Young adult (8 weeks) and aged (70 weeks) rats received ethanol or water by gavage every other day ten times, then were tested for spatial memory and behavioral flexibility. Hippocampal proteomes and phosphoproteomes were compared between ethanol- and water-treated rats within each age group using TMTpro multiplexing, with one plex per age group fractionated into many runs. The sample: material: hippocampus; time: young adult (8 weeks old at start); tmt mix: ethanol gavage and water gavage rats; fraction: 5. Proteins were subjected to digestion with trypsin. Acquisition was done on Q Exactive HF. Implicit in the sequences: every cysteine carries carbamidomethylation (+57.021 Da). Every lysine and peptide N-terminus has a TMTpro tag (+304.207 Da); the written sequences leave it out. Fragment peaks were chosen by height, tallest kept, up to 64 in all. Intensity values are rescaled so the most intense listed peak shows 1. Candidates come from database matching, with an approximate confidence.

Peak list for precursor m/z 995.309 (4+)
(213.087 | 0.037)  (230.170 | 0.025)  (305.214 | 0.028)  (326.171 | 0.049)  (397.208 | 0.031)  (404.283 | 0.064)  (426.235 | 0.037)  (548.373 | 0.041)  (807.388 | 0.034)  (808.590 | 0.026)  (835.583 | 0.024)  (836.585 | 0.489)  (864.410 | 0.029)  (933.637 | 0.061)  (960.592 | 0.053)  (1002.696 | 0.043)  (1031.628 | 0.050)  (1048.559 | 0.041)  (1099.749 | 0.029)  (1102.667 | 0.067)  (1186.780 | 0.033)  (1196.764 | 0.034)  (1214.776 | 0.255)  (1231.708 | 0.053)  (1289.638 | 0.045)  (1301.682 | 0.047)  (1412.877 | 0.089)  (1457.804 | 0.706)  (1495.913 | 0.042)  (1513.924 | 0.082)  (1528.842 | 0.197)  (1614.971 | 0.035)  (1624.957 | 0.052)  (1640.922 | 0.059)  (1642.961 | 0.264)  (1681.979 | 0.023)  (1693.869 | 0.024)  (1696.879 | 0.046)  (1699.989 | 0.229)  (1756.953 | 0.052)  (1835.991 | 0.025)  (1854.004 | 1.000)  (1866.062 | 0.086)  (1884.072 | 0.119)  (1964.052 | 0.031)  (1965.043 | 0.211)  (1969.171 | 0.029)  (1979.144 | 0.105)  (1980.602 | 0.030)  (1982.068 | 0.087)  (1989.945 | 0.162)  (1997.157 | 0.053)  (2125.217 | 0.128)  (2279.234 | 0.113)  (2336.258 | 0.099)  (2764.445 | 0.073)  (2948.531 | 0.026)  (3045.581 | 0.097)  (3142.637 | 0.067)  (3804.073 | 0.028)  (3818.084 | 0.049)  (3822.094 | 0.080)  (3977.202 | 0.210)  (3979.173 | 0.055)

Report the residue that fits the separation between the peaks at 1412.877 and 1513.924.
Subtraction gives 101.047, which matches the residue mass of threonine (T) (101.048).

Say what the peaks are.
1854.004 y15, 1457.804 y11, 836.585 b2, 1642.961 b10, 1214.776 b6, 1699.989 b11, 1965.043 y16-NH3, 1528.842 y12, 2125.217 b15, 1884.072 b13, 2279.234 y19, 1979.144 b14-H2O, 2336.258 y20, 3045.581 y27, 1412.877 b8, 1982.068 y16, 1866.062 b13-H2O, 1513.924 b9, 2764.445 y24, 3142.637 y28, 1102.667 y8, 404.283 b1, 933.637 b3, 960.592 y6, 1997.157 b14, 1231.708 y9, 1624.957 b10-H2O, 1756.953 y14, 1031.628 y7, 326.171 int(PDL), 1495.913 b9-H2O, 548.373 y2, 213.087 int(PD), 426.235 int(PSLQ), 1614.971 a10, 1196.764 b6-H2O, 1186.780 a6, 1964.052 y16-H2O, 397.208 int(PDLA), 1969.171 a14, 305.214 cleaved tag, 2948.531 y26, 808.590 a2, 1835.991 y15-H2O, 1681.979 b11-H2O

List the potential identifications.
VKPPPSPTTEGPSLQPDLAPEEAAGAQRPK, probability 0.99